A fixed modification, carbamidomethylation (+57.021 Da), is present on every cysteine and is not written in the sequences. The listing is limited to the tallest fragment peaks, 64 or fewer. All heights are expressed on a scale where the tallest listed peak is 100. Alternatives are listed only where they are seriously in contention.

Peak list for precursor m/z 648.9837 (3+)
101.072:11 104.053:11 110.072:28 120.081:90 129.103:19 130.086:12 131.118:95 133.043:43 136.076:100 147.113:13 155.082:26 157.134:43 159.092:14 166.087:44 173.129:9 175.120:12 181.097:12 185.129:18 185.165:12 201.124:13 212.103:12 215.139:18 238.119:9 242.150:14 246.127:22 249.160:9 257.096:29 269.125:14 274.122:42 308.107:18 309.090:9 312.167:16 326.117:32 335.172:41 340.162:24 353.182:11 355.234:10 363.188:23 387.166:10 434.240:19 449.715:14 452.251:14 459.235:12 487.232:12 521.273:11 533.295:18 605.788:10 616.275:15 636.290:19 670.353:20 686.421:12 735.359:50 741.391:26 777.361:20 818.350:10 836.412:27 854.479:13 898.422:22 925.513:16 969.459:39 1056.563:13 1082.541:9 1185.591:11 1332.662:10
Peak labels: 147.113: y1; 363.188: y3; 533.295: y5; 670.353: y6; 741.391: y7; 854.479: y8; 925.513: y9; 1185.591: y11; 1332.662: y12; 836.412: y17++; 274.122: b2; 129.103: y1-H2O; 130.086: y1-NH3; 246.127: a2; 212.103: int PGG; 269.125: int PGGG; 340.162: int PGGGA; 487.232: int PGGGAF; 104.053: imm(M); 110.072: imm(H); 120.081: imm(F); 133.043: imm(C(cam))
Sequences that fit:
1. LCPGGGAFEMAIAHAVSEK	firm, 99%
Calculated monoisotopic mass: 1943.9234 Da
Precursor error: +3.0 ppm
Intensity explained: 35%
Cleavages seen: 10 of 18
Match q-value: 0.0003

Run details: Material from Macrostomum lignano was analysed. Recorded for this sample: strain: DV1; material: tail tissue; extract: deglycosylated. Proteins were subjected to digestion with trypsin. The spectra come from Q Exactive, and fragmentation was by HCD.